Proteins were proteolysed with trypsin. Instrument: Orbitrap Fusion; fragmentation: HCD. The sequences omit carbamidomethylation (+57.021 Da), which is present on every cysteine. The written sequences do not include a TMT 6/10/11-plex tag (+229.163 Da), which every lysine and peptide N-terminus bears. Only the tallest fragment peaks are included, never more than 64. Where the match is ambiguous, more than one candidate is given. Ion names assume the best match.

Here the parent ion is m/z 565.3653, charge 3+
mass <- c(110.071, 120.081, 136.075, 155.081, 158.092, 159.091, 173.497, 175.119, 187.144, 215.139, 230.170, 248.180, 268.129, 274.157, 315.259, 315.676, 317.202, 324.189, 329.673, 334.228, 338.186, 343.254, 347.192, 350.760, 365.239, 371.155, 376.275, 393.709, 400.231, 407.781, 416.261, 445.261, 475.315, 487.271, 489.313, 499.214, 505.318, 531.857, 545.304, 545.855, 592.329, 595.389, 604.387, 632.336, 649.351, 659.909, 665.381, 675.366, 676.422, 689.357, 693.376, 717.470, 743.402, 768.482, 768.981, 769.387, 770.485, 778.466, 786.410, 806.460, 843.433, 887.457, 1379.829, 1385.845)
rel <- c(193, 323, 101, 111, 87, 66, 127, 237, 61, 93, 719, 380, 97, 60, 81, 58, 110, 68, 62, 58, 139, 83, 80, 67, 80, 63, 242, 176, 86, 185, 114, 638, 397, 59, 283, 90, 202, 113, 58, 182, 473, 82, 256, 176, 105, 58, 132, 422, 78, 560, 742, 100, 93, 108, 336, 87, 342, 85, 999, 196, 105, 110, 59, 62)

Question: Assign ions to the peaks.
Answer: y1 at 376.275 | y2 at 505.318 | y3 at 604.387 | y4 at 717.470 | y7 2+ at 676.422 | b1 at 343.254 | b2 2+ at 350.760 | b3 2+ at 407.781 | b4 2+ at 489.313 | b5 2+ at 545.855 | b6 2+ at 595.389 | b7 2+ at 659.909 | a1 at 315.259 | imm Y at 136.075 | whole tag at 230.170

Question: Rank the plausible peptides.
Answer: IKNYIVEK (confidence 0.99)
Probably co-isolated: SQFTITPGSEQIR, charge 3, m/z 564.98; its peaks: y1 at 175.119 | y3 at 416.261 | b2 at 445.261 | y4 at 545.304 | b3 at 592.329 | y5 at 632.336 | y6 at 689.357 | b4 at 693.376 | y7 at 786.410 | b5 at 806.460 | y8 at 887.457